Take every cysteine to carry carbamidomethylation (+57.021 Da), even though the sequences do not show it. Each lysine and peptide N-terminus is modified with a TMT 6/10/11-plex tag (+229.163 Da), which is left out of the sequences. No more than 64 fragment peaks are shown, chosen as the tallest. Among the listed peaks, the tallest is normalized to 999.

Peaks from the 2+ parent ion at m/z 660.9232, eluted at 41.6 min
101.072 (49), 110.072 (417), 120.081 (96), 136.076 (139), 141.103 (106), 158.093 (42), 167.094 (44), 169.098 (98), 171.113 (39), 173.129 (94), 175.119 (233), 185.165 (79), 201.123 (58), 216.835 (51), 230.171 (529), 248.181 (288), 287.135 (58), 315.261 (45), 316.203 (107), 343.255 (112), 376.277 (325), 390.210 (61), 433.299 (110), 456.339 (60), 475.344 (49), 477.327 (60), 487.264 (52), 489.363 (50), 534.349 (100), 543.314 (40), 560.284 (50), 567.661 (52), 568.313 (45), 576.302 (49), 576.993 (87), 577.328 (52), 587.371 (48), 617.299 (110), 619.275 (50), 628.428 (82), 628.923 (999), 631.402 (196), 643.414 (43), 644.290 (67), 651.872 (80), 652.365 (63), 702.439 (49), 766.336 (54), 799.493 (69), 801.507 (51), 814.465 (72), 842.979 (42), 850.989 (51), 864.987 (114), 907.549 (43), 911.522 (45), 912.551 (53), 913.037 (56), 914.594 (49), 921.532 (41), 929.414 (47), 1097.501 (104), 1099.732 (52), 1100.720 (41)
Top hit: LLFERGK
Assignment confidence: toss-up, 50%
Competing matches: ILMSLSAK, long shot, 10%; something else, toss-up, 40%
More than one sequence is compatible with the scan.
Measured neutral mass: 1319.832 Da
Fragment ions, assuming the first: 230.171 intact tag, 376.277 y1, 343.255 b1, 433.299 y2, 120.081 F immonium, 456.339 b2, 315.261 a1

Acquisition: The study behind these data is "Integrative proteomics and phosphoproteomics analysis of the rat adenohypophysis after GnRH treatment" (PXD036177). The biological material was derived from Rattus norvegicus. Experimental condition: material: adenohypophysis; multiplexed conditions: negative control and GnRH (gonadorelin) treated. Protein digestion was performed with trypsin. The instrument in this experiment was Q Exactive HF; ions were fragmented by HCD.